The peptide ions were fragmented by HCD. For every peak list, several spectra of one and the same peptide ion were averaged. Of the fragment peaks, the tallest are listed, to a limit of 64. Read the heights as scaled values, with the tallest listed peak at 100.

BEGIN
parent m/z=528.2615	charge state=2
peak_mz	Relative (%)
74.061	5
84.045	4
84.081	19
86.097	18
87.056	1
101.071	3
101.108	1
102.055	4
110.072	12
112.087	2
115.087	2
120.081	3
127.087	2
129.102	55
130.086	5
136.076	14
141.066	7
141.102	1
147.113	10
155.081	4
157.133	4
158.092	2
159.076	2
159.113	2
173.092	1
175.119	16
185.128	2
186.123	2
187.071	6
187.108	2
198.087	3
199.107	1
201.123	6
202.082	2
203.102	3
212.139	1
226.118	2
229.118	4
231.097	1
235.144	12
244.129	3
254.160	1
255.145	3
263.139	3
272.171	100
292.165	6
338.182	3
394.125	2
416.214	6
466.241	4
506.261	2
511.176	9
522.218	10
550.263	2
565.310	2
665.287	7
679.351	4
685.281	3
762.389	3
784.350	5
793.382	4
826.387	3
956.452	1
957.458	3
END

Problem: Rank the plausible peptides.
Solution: VYKN(+0.98)YDPR, probability 99%

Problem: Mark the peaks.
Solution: y1 175.119, y2 272.171, y4 550.263, y5 665.287, y6 793.382, y7 956.452, b2 263.139, b4 506.261, b6 784.350, y1-17 158.092, y2-18 254.160, y2-17 255.145, a2 235.144, int. N(+0.98)YD 394.125, int. KN(+0.98)YD 522.218, immonium K-17 84.081, immonium K 101.108, immonium R-17 112.087, immonium Y 136.076

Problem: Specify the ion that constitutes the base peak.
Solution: At m/z 272.171 the ion is y2, which denotes the last 2 residues (PR), charge 1+.

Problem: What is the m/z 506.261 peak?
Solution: Peak m/z 506.261 -> b4: the first 4 residues (VYKN), charge 1+.

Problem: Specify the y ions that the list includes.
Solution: y1, y2, y4, y5, y6 and y7.